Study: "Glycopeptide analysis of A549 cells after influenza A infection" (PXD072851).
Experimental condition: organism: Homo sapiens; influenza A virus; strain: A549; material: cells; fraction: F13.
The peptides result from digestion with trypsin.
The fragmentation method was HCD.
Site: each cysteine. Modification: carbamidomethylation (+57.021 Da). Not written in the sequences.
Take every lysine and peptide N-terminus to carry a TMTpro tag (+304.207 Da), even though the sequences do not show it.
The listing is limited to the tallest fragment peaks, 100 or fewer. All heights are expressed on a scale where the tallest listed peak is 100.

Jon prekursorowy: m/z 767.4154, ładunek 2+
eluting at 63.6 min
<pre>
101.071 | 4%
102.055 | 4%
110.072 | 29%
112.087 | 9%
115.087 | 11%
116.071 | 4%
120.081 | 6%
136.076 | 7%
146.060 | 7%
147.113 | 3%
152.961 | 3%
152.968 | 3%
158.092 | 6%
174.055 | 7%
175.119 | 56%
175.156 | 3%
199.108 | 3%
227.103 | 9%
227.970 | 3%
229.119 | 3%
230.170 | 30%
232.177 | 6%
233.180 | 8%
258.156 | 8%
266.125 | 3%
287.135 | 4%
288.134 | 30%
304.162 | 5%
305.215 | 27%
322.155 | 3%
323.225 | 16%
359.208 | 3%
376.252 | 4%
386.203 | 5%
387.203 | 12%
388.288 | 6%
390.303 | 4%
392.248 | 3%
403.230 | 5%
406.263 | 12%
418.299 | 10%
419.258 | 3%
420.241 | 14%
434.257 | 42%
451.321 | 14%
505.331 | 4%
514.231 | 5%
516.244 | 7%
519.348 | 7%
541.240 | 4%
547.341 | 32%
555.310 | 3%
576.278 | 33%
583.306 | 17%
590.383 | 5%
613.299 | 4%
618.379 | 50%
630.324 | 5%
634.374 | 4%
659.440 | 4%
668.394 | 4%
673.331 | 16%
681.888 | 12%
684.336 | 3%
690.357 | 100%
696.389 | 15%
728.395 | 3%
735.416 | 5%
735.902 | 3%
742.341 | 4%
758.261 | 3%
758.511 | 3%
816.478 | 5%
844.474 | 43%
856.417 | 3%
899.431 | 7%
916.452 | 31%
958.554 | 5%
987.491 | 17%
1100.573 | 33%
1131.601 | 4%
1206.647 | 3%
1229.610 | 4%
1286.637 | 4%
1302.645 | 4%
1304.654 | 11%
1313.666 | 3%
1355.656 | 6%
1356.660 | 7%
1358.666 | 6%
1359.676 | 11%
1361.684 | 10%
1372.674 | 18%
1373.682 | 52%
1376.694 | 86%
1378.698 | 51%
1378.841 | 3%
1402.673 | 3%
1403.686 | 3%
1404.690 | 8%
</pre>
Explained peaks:
- 102.055: imm(E)
- 112.087: imm(R-17)
- 158.092: y1-17
- 175.119: y1
- 199.108: internal PE-28
- 227.103: internal PE
- 229.119: internal VE
- 287.135: y2-17
- 288.134: internal PW(kyn)
- 304.162: y2
- 305.215: whole tag
- 386.203: y3-17
- 387.203: internal PW(kyn)V
- 403.230: y3
- 406.263: a1
- 434.257: b1
- 514.231: internal PEPW(kyn)
- 516.244: internal EPW(kyn)V
- 519.348: a2
- 547.341: b2
- 576.278: y4-17
- 590.383: a3
- 613.299: internal PEPW(kyn)V
- 618.379: b3
- 673.331: y5-17
- 690.357: y5
- 742.341: internal PEPW(kyn)VE
- 816.478: a5
- 844.474: b5
- 899.431: y7-17
- 916.452: y7
- 987.491: y8
- 1100.573: y9
- 1131.601: b7
Rank 1: ELAPEPW(kyn)VER, high
Error: +0.2 ppm
Backbone bonds with an ion: 7 of 9
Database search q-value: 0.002
From protein: Protein HGH1 homolog (HGH1, Q9BTY7)
Position in protein: 377-386
Organism: Homo sapiens
Measured neutral mass: 1532.816 Da
Residues whose order the peaks leave open: P4-E5, P6-W7